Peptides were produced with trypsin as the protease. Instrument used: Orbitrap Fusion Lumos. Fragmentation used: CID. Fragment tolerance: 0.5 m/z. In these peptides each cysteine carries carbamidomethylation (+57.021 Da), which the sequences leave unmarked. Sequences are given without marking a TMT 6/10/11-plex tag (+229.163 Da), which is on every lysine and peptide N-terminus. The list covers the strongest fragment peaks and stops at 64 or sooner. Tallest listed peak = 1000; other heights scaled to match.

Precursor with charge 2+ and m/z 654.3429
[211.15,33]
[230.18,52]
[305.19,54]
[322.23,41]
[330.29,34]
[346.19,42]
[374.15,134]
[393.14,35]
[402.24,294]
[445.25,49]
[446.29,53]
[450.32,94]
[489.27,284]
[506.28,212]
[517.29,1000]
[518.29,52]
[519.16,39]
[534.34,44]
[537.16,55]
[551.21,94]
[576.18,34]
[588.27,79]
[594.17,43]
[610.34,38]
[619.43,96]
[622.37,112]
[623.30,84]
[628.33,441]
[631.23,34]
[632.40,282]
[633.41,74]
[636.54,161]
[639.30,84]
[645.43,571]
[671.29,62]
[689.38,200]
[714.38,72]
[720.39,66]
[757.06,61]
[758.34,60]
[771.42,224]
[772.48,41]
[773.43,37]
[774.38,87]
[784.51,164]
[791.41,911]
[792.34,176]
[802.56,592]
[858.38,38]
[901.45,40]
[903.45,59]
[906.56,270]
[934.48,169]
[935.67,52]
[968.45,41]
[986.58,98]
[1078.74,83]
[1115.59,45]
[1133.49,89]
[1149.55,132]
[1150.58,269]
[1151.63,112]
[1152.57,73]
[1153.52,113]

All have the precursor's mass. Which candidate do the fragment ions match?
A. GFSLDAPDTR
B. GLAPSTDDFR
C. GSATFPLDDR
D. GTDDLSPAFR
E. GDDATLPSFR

E, i.e. GDDATLPSFR.

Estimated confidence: firm, 99%
Peaks accounted for:
* 322.23 = y2
* 506.28 = y4
* 619.43 = y5
* 720.39 = y6
* 791.41 = y7
* 906.56 = y8
* 402.24 = b2
* 517.29 = b3
* 588.27 = b4
* 689.38 = b5
* 802.56 = b6
* 986.58 = b8
* 1133.49 = b9
* 305.19 = y2-NH3
* 671.29 = b5-H2O
* 784.51 = b6-H2O
* 968.45 = b8-H2O
* 1115.59 = b9-H2O
* 374.15 = a2
* 489.27 = a3 or y4-NH3
* 774.38 = y7-NH3 or a6
* 645.43 = p-H2O++
* 518.29 = b3 isotope
* 792.34 = y7 isotope